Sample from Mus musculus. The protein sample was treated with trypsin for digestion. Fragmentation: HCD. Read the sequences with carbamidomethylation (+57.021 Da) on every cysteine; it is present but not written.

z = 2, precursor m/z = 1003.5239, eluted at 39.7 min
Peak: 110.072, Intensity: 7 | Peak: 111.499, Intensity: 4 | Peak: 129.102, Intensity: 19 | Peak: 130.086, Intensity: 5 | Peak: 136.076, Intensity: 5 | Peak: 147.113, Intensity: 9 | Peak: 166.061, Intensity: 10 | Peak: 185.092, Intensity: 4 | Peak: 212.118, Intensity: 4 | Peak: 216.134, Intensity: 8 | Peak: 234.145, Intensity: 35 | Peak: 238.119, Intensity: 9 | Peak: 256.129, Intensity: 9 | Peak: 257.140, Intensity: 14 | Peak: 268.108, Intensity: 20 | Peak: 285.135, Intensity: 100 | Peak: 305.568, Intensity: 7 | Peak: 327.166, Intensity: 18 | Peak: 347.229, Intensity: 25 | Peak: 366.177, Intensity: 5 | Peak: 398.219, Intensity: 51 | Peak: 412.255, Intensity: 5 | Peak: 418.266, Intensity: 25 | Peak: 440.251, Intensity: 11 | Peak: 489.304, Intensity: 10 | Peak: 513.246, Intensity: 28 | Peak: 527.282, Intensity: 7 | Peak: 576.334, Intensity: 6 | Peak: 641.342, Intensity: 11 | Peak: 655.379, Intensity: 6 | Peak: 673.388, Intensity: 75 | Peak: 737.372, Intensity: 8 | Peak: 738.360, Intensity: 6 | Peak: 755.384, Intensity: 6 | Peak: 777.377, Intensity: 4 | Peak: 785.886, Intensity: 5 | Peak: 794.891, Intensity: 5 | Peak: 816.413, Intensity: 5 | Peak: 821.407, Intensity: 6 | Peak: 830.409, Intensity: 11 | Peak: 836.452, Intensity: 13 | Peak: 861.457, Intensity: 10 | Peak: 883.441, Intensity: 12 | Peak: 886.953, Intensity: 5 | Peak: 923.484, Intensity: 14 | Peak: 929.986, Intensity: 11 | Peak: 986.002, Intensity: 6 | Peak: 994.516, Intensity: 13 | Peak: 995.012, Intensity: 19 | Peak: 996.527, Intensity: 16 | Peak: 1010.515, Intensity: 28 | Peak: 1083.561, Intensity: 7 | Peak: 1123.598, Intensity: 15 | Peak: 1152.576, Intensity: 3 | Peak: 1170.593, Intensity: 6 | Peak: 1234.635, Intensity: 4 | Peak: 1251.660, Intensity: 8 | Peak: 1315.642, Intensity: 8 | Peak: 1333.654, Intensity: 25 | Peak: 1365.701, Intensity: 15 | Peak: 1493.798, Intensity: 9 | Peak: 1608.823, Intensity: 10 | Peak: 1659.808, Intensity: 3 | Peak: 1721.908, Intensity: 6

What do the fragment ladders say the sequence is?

A neutral mass of 2005.033 Da follows from the precursor at m/z 1003.5239 with charge 2+.

We read the y series from the C-terminus, starting from water plus a proton (19.018):
y1 147.113: +128.095 = K
y2 234.145: +87.032 = S
y3 347.229: +113.084 = L/I
y4 418.266: +71.037 = A
y5 489.304: +71.038 = A
y6 576.334: +87.030 = S
y7 673.388: +97.054 = P
y8 836.452: +163.064 = Y
y9 923.484: +87.032 = S
y10 1010.515: +87.031 = S
y11 1123.598: +113.083 = L/I
y12 1251.660: +128.062 = Q
y13 1365.701: +114.041 = N
y14 1493.798: +128.097 = K
y15 1608.823: +115.025 = D
y16 1721.908: +113.085 = L/I
The gap from the last y ion to the whole peptide (MH+) is 284.13, which corresponds to possibly F + H (order not shown)

The b series is read from the N-terminus and starts from a proton (1.007):
b2 285.135: +284.128 = possibly F + H (order not shown)
b3 398.219: +113.084 = L/I
b4 513.246: +115.027 = D
b5 641.342: +128.096 = K
b6 755.384: +114.042 = N
b7 883.441: +128.057 = Q
b8 996.527: +113.086 = L/I
b9 1083.561: +87.034 = S
b10 1170.593: +87.032 = S
b11 1333.654: +163.061 = Y
b(n) 1659.808: +326.154 = unidentified residues
Remaining mass between the last b ion and MH+ - H2O: 328.22 = unidentified residues

These steps get as far as <gap 284.128>LDKNQLSSYPSAALSK, leaving the gaps open. Leu and Ile weigh the same, so both are written L.

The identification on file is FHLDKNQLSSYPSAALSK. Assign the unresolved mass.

284.128 Da is FH, whose residues add up to 284.127.
Peptide mass: 2005.027 Da (calculated).

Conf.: 99%
Explained peaks:
- 110.072: immonium H
- 129.102: y1-H2O
- 130.086: y1-NH3
- 136.076: immonium Y
- 147.113: y1
- 185.092: int. PS
- 216.134: y2-H2O
- 234.145: y2
- 238.119: int. PSA-H2O
- 256.129: int. PSA
- 257.140: a2
- 285.135: b2
- 327.166: int. PSAA
- 347.229: y3
- 366.177: int. HLD
- 398.219: b3
- 418.266: y4
- 440.251: int. PSAAL
- 489.304: y5
- 513.246: b4
- 527.282: int. PSAALS
- 576.334: y6
- 641.342: b5
- 655.379: y7-H2O
- 673.388: y7
- 737.372: b6-H2O
- 738.360: b6-NH3
- 755.384: b6
- 785.886: b14-H2O²⁺
- 794.891: b14²⁺
- 821.407: b15-H2O²⁺
- 830.409: b15²⁺
- 836.452: y8
- 861.457: y16²⁺
- 883.441: b7
- 886.953: b16²⁺
- 923.484: y9
- 929.986: y17²⁺
- 994.516: precursor-H2O²⁺
- 995.012: precursor-NH3²⁺
- 996.527: b8
- 1010.515: y10
- 1083.561: b9
- 1123.598: y11
- 1152.576: b10-H2O
- 1170.593: b10
- 1234.635: y12-NH3
- 1251.660: y12
- 1315.642: b11-H2O
- 1333.654: b11
- 1365.701: y13
- 1493.798: y14
- 1608.823: y15
- 1659.808: b15
- 1721.908: y16